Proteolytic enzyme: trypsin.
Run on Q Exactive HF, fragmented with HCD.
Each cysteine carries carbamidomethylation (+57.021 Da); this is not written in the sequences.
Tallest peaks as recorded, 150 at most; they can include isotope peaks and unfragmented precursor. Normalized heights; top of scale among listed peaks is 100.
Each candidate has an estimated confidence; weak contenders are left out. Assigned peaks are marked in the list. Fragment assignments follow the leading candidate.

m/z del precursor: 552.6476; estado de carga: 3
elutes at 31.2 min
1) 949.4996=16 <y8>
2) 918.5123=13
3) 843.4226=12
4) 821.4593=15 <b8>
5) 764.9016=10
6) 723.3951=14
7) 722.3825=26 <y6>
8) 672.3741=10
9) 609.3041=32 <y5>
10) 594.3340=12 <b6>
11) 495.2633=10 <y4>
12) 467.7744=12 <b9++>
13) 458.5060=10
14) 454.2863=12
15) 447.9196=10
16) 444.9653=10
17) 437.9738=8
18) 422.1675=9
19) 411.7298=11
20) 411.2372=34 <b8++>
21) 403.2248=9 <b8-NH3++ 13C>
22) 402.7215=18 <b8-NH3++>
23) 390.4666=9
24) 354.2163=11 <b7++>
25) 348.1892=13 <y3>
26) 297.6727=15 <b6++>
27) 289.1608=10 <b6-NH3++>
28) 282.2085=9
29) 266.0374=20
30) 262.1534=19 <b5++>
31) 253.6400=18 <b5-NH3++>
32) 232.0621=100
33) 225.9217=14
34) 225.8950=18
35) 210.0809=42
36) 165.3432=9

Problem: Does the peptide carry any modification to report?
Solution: No, nothing to report.

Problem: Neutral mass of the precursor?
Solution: 1654.921 Da, which is the difference m/z − 1.00728 multiplied by 3.

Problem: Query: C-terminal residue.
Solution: That is lysine (K).

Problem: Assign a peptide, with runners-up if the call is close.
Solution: KSVAHALNILNFSNK [0.99]

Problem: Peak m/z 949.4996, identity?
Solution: It is y8 at m/z 949.4996: the last 8 residues (NILNFSNK), charge 1+.

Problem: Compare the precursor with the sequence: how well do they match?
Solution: +3.3 ppm, based on a calculated m/z of 552.6458.

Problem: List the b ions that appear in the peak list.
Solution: b5, b6, b7, b8 and b9.

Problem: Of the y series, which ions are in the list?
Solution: y3, y4, y5, y6 and y8.